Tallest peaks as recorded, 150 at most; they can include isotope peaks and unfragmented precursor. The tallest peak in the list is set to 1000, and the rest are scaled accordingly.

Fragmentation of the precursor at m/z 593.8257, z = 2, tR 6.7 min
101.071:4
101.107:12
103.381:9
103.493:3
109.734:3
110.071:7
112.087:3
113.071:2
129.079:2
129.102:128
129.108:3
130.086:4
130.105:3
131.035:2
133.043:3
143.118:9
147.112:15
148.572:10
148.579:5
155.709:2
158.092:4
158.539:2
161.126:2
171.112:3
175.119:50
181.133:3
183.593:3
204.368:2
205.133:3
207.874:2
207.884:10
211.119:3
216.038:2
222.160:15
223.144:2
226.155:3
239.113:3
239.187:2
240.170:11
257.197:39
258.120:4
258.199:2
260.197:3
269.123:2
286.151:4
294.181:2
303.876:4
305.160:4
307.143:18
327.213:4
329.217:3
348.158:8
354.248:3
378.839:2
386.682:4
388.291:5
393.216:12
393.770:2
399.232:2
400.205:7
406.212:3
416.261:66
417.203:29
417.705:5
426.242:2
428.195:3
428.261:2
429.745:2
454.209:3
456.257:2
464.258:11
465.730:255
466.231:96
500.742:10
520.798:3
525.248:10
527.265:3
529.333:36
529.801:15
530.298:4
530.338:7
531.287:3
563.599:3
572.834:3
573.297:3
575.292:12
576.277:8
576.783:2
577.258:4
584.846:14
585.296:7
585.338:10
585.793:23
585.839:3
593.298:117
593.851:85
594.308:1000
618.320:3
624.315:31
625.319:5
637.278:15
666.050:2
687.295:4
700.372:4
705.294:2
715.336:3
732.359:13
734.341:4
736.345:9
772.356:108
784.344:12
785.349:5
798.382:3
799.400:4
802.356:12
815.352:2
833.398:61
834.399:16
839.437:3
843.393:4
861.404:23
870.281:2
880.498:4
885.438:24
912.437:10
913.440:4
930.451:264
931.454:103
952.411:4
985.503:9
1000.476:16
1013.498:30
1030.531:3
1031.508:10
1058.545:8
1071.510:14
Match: KKPPVC[Carbamidomethyl]AVC[Carbamidomethyl]K
Assignment confidence: secure, 99%
Could also be: none close
Monoisotopic mass: 1185.6362 Da; Bond coverage: 8 of 9; Observed mass: 1185.637 Da; Stretches of unproven order: C6-A7
Peak identities: y1 = 147.112, y2 = 307.143, y3 = 406.212, y5 = 637.278, y6 = 736.345, y7 = 833.398, y7++ = 417.203, y8 = 930.451, y8++ = 465.730, y9 = 1058.545, b2 = 257.197, b3 = 354.248, b8 = 880.498, y1-H2O = 129.102, y1-NH3 = 130.086, b2-H2O = 239.187, b2-NH3 = 240.170, a1 = 101.107, internal-KP = 226.155, internal-PPV = 294.181, internal-PVC[Carbamidomethyl]A = 428.195, internal-PPVC[Carbamidomethyl] = 454.209, internal-PPVC[Carbamidomethyl]A = 525.248, internal-PVC[Carbamidomethyl]AV = 527.265, internal-PPVC[Carbamidomethyl]AV = 624.315, internal-PVC[Carbamidomethyl]AVC[Carbamidomethyl] = 687.295, immonium C(cam) = 133.043, y1-H2O M+1 = 130.105, b2 M+1 = 258.199, y7++ M+1 = 417.705, y8++ M+1 = 466.231, internal-PPVC[Carbamidomethyl]AV M+1 = 625.319, y7 M+1 = 834.399, y8 M+1 = 931.454
Looks chimeric with: VARENSDLQR, charge 2, m/z 594.31; its peaks: b2 = 171.112, y1 = 175.119, b3 = 327.213, y3 = 416.261, b4 = 456.257, y4 = 531.287, y5 = 618.320, y6 = 732.359, b7 = 772.356, y7 = 861.404, b8 = 885.438, b9 = 1013.498

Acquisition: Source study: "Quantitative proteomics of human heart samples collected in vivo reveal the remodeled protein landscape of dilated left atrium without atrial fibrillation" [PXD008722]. Species sampled: Homo sapiens. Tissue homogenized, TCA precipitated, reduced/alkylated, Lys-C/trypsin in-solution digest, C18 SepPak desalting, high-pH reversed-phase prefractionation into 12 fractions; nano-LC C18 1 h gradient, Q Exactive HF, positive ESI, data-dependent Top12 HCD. The sample: material: right atrium biopsy; clinical group: mitral valve regurgitation; fraction: 7. The proteins had been digested by trypsin. For these spectra the fragmentation method was HCD.